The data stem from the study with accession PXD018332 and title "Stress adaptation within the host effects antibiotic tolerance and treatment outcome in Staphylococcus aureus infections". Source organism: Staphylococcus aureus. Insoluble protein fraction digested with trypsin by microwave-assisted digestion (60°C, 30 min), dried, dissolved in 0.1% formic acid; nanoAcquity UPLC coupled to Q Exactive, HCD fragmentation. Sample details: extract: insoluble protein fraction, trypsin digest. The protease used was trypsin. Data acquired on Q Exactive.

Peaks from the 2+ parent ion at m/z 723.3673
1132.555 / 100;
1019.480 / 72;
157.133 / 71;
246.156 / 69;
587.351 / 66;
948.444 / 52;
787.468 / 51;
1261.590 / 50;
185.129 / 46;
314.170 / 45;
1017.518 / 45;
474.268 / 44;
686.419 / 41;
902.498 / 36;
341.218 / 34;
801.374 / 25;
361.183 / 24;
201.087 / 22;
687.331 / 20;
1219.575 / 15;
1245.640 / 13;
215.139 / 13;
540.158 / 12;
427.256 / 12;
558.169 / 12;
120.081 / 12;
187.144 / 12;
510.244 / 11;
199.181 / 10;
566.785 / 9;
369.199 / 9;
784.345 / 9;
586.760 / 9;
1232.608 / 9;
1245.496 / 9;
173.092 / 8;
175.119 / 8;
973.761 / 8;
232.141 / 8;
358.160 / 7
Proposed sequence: AEIIAFNGNFHGR - very strong
Modified residues: none
Formula: C65H96N20O18
Intensity explained: 39%
Bonds covered: 9 of 12
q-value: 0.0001
From protein: Ornithine aminotransferase 2 (rocD2, P60297)
Residues: 132-144
Organism: Staphylococcus aureus
Stretches of unproven order: A1-E2, G8-F10
Peaks accounted for:
1132.555 / 100 <y10>;
1019.480 / 72 <y9>;
157.133 / 71 <unassigned>;
246.156 / 69 <unassigned>;
587.351 / 66 <unassigned>;
948.444 / 52 <y8>;
787.468 / 51 <unassigned>;
1261.590 / 50 <unassigned>;
185.129 / 46 <unassigned>;
314.170 / 45 <b3>;
1017.518 / 45 <unassigned>;
474.268 / 44 <unassigned>;
686.419 / 41 <unassigned>;
902.498 / 36 <unassigned>;
341.218 / 34 <unassigned>;
801.374 / 25 <y7>;
361.183 / 24 <unassigned>;
201.087 / 22 <b2>;
687.331 / 20 <y6>;
1219.575 / 15 <unassigned>;
1245.640 / 13 <y11>;
215.139 / 13 <unassigned>;
540.158 / 12 <unassigned>;
427.256 / 12 <b4>;
558.169 / 12 <unassigned>;
120.081 / 12 <immonium F>;
187.144 / 12 <unassigned>;
510.244 / 11 <y9^2>;
199.181 / 10 <unassigned>;
566.785 / 9 <y10^2>;
369.199 / 9 <y3>;
784.345 / 9 <y7-NH3>;
586.760 / 9 <unassigned>;
1232.608 / 9 <unassigned>;
1245.496 / 9 <unassigned>;
173.092 / 8 <a2>;
175.119 / 8 <y1>;
973.761 / 8 <unassigned>;
232.141 / 8 <y2>;
358.160 / 7 <unassigned>